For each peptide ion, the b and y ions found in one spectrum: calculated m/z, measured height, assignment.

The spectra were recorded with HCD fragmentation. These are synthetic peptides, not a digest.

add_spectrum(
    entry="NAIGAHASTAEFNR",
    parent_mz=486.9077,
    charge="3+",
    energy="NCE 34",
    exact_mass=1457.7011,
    ions={175.119: (6440, "y1"), 186.087: (6162, "b2"), 218.619: (274, "y3(2+)"), 283.140: (137, "y4(2+)"), 289.162: (1233, "y2"), 299.171: (2192, "b3"), 369.182: (274, "y6(2+)"), 436.230: (5615, "y3"), 516.747: (8218, "y9(2+)"), 552.265: (1096, "y10(2+)"), 565.273: (5479, "y4"), 580.776: (6987, "y11(2+)"), 636.310: (3972, "y5"), 637.318: (4932, "y12(2+)"), 642.802: (274, "b13(2+)"), 672.836: (959, "y13(2+)"), 722.358: (274, "b8"), 737.358: (3562, "y6"), 824.390: (10000, "y7"), 895.427: (9727, "y8"), 1032.486: (959, "y9"), 1160.544: (411, "y11"), 1170.554: (959, "b12")}
)

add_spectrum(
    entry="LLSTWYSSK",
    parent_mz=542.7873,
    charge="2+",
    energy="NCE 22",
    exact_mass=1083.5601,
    ions={227.175: (4199, "b2"), 314.207: (400, "b3"), 321.177: (300, "y3"), 415.255: (200, "b4"), 429.703: (200, "y7(2+)"), 484.240: (400, "y4"), 486.245: (400, "y8(2+)"), 670.320: (1400, "y5"), 764.398: (200, "b6"), 771.367: (900, "y6"), 858.399: (10000, "y7"), 971.483: (1200, "y8")}
)

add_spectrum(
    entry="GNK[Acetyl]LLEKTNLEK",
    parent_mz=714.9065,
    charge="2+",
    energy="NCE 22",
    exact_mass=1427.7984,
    ions={147.113: (6001, "y1"), 276.155: (1801, "y2"), 342.177: (8701, "b3"), 455.261: (2000, "b4"), 568.345: (1400, "b5"), 604.330: (1801, "y5"), 629.374: (5200, "y10(2+)"), 641.854: (3000, "b11(2+)"), 697.388: (10000, "b6"), 732.425: (6802, "y6"), 861.468: (5801, "y7"), 974.552: (8301, "y8"), 1040.573: (1400, "b9"), 1087.636: (6099, "y9"), 1153.658: (3899, "b10"), 1282.700: (5200, "b11")}
)

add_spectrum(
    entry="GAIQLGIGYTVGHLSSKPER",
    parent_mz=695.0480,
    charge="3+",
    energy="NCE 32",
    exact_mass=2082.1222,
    ions={129.066: (200, "b2"), 175.119: (900, "y1"), 242.150: (4199, "b3"), 370.208: (1600, "b4"), 401.214: (1400, "y3"), 483.293: (700, "b5"), 505.773: (900, "y9(2+)"), 529.309: (400, "y4"), 540.314: (400, "b6"), 555.307: (600, "y10(2+)"), 605.831: (1100, "y11(2+)"), 616.341: (400, "y5"), 653.398: (300, "b7"), 703.373: (1600, "y6"), 715.873: (5898, "y13(2+)"), 772.415: (1400, "y14(2+)"), 800.926: (10000, "y15(2+)"), 816.457: (1300, "y7"), 857.468: (5400, "y16(2+)"), 921.497: (1300, "y17(2+)"), 953.516: (900, "y8"), 974.531: (200, "b10"), 1010.538: (2000, "y9"), 1109.606: (700, "y10"), 1210.654: (800, "y11"), 1373.717: (200, "y12"), 1430.739: (400, "y13"), 1467.795: (200, "b15")}
)

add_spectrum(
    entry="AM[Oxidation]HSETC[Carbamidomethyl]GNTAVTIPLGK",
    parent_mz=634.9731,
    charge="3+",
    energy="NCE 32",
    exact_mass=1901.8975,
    ions={147.113: (400, "y1"), 204.134: (1700, "y2"), 219.080: (100, "b2"), 317.218: (400, "y3"), 356.139: (500, "b3"), 414.271: (10000, "y4"), 417.149: (100, "b7(2+)"), 443.171: (500, "b4"), 502.682: (500, "b9(2+)"), 527.355: (1200, "y5"), 553.206: (1100, "b10(2+)"), 572.213: (400, "b5"), 628.403: (3201, "y6"), 673.261: (700, "b6"), 727.471: (3301, "y7"), 798.508: (1600, "y8"), 833.292: (400, "b7"), 890.313: (500, "b8"), 899.556: (400, "y9"), 1004.356: (700, "b9"), 1176.441: (200, "b11")}
)

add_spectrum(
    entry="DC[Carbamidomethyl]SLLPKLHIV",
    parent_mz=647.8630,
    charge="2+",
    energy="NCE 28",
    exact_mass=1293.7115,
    ions={118.086: (200, "y1"), 231.170: (1801, "y2"), 276.065: (2800, "b2"), 353.734: (200, "y6(2+)"), 363.097: (2800, "b3"), 368.229: (1200, "y3"), 410.276: (100, "y7(2+)"), 466.818: (200, "y8(2+)"), 476.181: (3000, "b4"), 481.313: (500, "y4"), 510.334: (700, "y9(2+)"), 532.781: (8398, "b9(2+)"), 589.324: (2200, "b10(2+)"), 590.350: (1300, "y10(2+)"), 609.408: (400, "y5"), 706.461: (10000, "y6"), 819.545: (3000, "y7"), 927.497: (700, "b8"), 932.629: (900, "y8"), 1019.661: (1899, "y9"), 1064.556: (1700, "b9")}
)